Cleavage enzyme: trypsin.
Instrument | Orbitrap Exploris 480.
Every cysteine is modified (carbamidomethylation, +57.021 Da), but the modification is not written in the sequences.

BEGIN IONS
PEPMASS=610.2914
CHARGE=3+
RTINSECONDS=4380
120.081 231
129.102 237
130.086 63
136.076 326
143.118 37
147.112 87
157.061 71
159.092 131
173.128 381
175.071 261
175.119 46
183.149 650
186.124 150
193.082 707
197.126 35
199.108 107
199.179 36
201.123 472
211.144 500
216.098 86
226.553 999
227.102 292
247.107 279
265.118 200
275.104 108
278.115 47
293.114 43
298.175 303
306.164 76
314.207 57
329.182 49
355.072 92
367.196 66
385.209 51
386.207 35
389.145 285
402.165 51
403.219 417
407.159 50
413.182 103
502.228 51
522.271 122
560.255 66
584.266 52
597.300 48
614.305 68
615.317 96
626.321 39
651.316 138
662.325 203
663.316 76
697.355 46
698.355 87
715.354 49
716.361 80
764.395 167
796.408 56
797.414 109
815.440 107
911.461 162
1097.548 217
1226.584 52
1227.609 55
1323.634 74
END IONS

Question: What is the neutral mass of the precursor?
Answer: 1827.852 Da, obtained as 3 × (m/z − 1.00728).

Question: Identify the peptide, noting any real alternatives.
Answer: EYNVPEWFIESCKK (prob. 0.99)

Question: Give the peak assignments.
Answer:
147.112 y(1)
522.271 y(4)
651.316 y(5)
764.395 y(6)
911.461 y(7)
1097.548 y(8)
1226.584 y(9)
1323.634 y(10)
662.325 y(10) 2+
293.114 b(2)
407.159 b(3)
129.102 y(1)-H2O
130.086 y(1)-NH3
275.104 b(2)-H2O
389.145 b(3)-H2O
265.118 a(2)
413.182 int PEW
560.255 int PEWF
120.081 immonium F
136.076 immonium Y
159.092 immonium W

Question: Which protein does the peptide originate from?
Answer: DNA polymerase III PolC-type (polC, H9UEM6), residues 1205 to 1218.

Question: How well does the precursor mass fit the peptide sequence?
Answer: The deviation from the calculated m/z of 610.2907 is +1.2 ppm.

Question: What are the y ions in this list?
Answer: y1, y4, y5, y6, y7, y8, y9 and y10.

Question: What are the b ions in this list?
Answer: b2 and b3.